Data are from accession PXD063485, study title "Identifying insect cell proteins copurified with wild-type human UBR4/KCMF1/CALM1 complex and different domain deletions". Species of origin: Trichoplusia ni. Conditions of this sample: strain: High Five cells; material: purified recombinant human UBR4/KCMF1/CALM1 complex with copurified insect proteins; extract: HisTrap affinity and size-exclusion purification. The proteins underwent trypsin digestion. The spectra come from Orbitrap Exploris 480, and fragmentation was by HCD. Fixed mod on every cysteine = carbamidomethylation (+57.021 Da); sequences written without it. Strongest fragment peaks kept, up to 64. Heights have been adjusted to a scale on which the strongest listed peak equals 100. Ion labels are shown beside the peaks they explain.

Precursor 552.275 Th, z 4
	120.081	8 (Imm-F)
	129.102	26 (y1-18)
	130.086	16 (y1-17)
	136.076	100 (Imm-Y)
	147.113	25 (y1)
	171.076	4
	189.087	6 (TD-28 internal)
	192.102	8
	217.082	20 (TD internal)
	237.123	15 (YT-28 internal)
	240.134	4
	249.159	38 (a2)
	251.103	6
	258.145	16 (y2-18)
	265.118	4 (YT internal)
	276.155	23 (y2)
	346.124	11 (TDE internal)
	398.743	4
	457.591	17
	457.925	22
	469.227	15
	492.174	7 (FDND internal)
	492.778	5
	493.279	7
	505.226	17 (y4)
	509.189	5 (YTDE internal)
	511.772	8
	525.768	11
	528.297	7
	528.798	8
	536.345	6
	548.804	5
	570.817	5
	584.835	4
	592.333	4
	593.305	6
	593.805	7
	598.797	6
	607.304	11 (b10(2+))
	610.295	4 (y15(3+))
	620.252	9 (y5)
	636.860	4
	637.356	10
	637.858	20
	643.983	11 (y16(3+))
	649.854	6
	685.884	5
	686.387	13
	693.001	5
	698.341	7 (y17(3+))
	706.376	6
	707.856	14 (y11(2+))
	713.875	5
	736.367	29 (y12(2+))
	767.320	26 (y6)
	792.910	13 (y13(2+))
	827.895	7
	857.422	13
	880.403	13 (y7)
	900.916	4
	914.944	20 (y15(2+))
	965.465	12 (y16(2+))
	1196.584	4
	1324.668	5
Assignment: IYTDELGHRQIIFDNDEK - firm, 99%
PTMs: none
Molecular formula: C97H148N26O33
Share of listed intensity explained: 64%
Backbone bonds with an ion: 13 of 17
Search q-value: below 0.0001
From protein: Uncharacterized protein LOC113496305 (LOC113496305, A0A7E5VSC8)
Stretches of unproven order: D4-E5, H8-Q10, N15-D16